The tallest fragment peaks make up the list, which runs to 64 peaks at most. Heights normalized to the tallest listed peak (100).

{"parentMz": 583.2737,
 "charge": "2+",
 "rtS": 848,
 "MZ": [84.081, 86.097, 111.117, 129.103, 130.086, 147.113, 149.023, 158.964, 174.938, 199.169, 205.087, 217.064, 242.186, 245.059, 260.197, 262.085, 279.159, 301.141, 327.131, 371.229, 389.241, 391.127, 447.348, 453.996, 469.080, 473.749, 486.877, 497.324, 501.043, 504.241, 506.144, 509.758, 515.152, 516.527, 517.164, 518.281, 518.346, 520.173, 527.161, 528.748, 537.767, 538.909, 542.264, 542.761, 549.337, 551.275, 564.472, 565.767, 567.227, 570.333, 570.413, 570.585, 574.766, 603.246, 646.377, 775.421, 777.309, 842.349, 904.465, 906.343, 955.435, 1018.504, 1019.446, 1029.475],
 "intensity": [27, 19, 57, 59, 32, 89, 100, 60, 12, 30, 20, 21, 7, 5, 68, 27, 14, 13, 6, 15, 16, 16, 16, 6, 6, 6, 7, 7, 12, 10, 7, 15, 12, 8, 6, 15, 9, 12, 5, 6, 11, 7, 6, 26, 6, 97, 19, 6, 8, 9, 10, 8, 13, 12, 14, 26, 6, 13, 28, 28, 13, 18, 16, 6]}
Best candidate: M[Oxidation]NEEKEELK
Estimated probability: 0.99
Runners-up: none
Formula: C47H80N12O20S | Precursor error: -0.3 ppm | Bonds covered: 8 of 8 | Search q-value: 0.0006 | Order taken from the database: none
Explained peaks:
84.081: Imm-K-NH3
86.097: Imm-L/I
129.103: y1-H2O
130.086: y1-NH3
147.113: y1
242.186: y2-H2O
245.059: b2-NH3
260.197: y2
262.085: b2
327.131: b3-CH4SO
371.229: y3-H2O
389.241: y3
391.127: b3
509.758: y8++
518.281: y4
520.173: b4
551.275: p-CH4SO++
574.766: p-NH3++
646.377: y5
775.421: y6
777.309: b6
842.349: b7-CH4SO
904.465: y7
906.343: b7
955.435: b8-CH4SO
1018.504: y8
1019.446: b8

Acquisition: The material is from Homo sapiens. Recorded for this sample: strain: HEK293T; material: cells; extract: GST-linear TUBE pulldown, in-gel tryptic digest. Digestion protease: trypsin. Spectra from Q Exactive, fragmentation method HCD.